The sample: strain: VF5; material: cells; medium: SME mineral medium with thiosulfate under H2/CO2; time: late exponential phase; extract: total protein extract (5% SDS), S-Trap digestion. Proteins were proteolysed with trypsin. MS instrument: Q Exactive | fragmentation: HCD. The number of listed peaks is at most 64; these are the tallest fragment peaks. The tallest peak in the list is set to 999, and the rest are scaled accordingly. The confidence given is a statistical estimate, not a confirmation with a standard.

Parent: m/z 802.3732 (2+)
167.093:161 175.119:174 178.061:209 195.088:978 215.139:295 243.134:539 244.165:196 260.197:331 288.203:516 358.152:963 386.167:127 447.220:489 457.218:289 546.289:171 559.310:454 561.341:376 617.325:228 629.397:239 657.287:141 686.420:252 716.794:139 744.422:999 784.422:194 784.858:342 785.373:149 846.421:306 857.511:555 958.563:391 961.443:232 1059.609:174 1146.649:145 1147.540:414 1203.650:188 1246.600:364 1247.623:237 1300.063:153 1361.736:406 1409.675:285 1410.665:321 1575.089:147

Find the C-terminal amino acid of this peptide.
K (lysine).

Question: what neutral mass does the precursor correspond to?
First m/z − 1.00728, then × 2: 1602.732 Da.

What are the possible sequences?
GHYVWDGTEPDSLK
How sure: very high

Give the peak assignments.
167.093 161 a2
175.119 174 ?
178.061 209 ?
195.088 978 b2
215.139 295 ?
243.134 539 ?
244.165 196 ?
260.197 331 y2
288.203 516 ?
358.152 963 b3
386.167 127 ?
447.220 489 ?
457.218 289 b4
546.289 171 ?
559.310 454 y5
561.341 376 ?
617.325 228 ?
629.397 239 ?
657.287 141 ?
686.420 252 ?
716.794 139 ?
744.422 999 ?
784.422 194 ?
784.858 342 ?
785.373 149 ?
846.421 306 y8
857.511 555 ?
958.563 391 ?
961.443 232 y9
1059.609 174 ?
1146.649 145 ?
1147.540 414 y10
1203.650 188 ?
1246.600 364 y11
1247.623 237 ?
1300.063 153 ?
1361.736 406 ?
1409.675 285 y12
1410.665 321 ?
1575.089 147 ?

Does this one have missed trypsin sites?
No, none.

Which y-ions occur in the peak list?
y2, y5, y8, y9, y10, y11 and y12.

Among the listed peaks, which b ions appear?
b2, b3 and b4.

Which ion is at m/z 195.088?
m/z 195.088: b2, the first 2 residues (GH), charge 1+.